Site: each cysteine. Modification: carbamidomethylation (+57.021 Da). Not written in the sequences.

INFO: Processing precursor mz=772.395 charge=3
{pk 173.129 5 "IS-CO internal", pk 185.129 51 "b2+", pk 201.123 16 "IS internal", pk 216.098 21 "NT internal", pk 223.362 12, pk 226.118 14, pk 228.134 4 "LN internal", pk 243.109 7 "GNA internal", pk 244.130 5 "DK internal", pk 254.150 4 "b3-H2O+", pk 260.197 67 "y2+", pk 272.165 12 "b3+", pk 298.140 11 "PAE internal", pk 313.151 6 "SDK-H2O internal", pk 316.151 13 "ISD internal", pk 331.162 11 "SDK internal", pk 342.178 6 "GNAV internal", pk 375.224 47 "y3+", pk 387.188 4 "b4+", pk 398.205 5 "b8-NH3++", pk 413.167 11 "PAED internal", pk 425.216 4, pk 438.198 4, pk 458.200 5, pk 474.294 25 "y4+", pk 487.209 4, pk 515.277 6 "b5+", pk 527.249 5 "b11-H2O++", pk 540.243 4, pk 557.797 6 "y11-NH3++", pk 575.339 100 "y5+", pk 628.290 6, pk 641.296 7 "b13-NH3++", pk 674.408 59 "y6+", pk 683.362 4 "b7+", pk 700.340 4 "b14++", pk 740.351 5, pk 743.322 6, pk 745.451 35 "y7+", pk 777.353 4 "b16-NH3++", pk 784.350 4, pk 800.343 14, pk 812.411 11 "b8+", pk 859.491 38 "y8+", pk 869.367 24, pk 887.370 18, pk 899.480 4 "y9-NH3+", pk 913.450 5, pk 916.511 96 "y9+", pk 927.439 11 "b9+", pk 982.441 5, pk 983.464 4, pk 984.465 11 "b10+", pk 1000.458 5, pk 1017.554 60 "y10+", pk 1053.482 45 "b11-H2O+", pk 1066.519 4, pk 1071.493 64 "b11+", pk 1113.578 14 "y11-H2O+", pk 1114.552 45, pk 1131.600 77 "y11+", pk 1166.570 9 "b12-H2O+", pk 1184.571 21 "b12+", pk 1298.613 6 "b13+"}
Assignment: AISDKPAEDGSLNTGNAVTVDLK
Confidence: 0.99
Chemical formula: C97H163N27O38
Explained intensity: 84%
Bond coverage: 19 of 22
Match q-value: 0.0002
Protein match: Uncharacterized protein (BJF96_g4304, A0A2J8DH94)
Location: 161-183
Taxon: Verticillium dahliae
Neutral mass: 2314.163 Da
Order not fixed by the main ion series: A1-I2, P6-A7, L22-K23

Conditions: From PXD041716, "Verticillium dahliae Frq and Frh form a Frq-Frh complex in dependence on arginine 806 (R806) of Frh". The sample was sourced from Verticillium dahliae JR2. Recorded for this sample: strain: JR2; material: mycelium; medium: simulated xylem medium; time: 2 days; extract: GFP pull-down eluate. Digested with trypsin. The spectra were recorded on Q Exactive HF. Peaks come from MaxQuant's processed lists, in which most multiply charged fragments are given as 1+.